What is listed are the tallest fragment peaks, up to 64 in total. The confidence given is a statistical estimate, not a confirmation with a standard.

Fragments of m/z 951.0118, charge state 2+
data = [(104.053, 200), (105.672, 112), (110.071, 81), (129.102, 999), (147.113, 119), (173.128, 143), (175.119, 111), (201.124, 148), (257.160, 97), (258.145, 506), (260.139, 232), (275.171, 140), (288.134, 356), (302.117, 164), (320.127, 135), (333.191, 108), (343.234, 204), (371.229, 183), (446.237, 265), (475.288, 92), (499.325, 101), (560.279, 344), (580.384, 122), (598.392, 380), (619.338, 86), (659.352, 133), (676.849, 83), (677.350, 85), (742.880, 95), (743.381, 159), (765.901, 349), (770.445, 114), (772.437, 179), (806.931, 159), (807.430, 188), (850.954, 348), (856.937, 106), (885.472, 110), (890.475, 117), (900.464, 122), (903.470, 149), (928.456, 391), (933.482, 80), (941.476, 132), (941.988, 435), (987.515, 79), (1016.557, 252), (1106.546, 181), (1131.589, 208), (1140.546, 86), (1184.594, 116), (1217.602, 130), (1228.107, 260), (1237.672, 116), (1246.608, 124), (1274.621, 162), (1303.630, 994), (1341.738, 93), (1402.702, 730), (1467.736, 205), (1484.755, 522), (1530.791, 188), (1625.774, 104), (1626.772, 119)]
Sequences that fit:
  TVGLKVGDDLMLVNPSSR 99%
Elemental formula: C81H141N23O27S
Bond coverage: 14 of 17
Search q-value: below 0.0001
Protein's organism: Akkermansia muciniphila
Precursor neutral mass: 1900.009 Da
Labelled peaks: 104.053 immonium M | 173.128 a2 | 175.119 y1 | 201.124 b2 | 258.145 b3 | 343.234 a4 | 371.229 b4 | 446.237 y4 | 499.325 b5 | 560.279 y5 | 580.384 b6-H2O | 598.392 b6 | 659.352 y6 | 765.901 y14++ | 770.445 b8 | 772.437 y7 | 850.954 y16++ | 885.472 b9 | 903.470 y8 | 1016.557 y9 | 1131.589 y10 | 1246.608 y11 | 1303.630 y12 | 1341.738 b13 | 1402.702 y13 | 1530.791 y14

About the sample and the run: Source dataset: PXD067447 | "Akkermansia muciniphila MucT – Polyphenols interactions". Species sampled: Akkermansia muciniphila ATCC BAA-835. Recorded for this sample: strain: MucT (ATCC BAA-835); material: cells; medium: basal medium; treatment: vehicle control; time: 12 h. Digest: trypsin. Fragment spectra were generated by HCD and measured on Orbitrap Exploris 480.